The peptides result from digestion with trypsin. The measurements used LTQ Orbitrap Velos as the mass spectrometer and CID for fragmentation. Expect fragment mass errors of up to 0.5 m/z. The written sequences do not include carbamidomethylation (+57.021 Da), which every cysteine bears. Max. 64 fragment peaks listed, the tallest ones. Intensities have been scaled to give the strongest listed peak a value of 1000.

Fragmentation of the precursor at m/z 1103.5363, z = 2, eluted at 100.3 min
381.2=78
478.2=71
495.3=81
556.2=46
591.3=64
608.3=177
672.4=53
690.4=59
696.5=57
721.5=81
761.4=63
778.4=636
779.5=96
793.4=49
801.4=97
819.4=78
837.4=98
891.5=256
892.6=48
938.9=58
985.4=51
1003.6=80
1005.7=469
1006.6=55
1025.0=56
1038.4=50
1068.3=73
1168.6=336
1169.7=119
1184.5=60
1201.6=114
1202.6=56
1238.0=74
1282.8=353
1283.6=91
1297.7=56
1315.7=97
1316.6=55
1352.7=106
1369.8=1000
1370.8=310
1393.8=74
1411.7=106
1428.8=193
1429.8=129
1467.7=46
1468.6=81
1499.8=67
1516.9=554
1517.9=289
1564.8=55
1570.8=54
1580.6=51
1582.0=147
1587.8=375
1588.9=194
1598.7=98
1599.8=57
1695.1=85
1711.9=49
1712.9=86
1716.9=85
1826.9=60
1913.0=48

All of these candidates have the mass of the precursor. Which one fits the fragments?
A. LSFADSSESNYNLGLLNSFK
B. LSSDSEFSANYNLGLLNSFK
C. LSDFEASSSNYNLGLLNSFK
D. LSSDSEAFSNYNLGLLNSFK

It is D, LSSDSEAFSNYNLGLLNSFK. The b and y ions that match come to 20 for A, 19 for B, 19 for C and 23 for D.

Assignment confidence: 99%
Assignments: y3 381.2, y4 495.3, y5 608.3, y6 721.5, y7 778.4, y8 891.5, y9 1005.7, y10 1168.6, y11 1282.8, y12 1369.8, y13 1516.9, y14 1587.8, y15 1716.9, y18(2+) 1003.6, b7 690.4, b8 837.4, b10 1038.4, b11 1201.6, b12 1315.7, b13 1428.8, b15 1598.7, b16 1711.9, b18 1913.0, y4-NH3 478.2, y7-NH3 761.4, y12-NH3 1352.7, y13-NH3 1499.8, b7-H2O 672.4, b8-H2O 819.4, b11-NH3 1184.5, b12-H2O 1297.7, b13-NH3 1411.7, b14-H2O 1467.7, b14-NH3 1468.6, b15-H2O 1580.6, y7 M+1 779.5, y8 M+1 892.6, y9 M+1 1006.6, y10 M+1 1169.7, b11 M+1 1202.6, b12 M+1 1316.6, y12 M+1 1370.8, b13 M+1 1429.8, y13 M+1 1517.9, y14 M+1 1588.9, b15 M+1 1599.8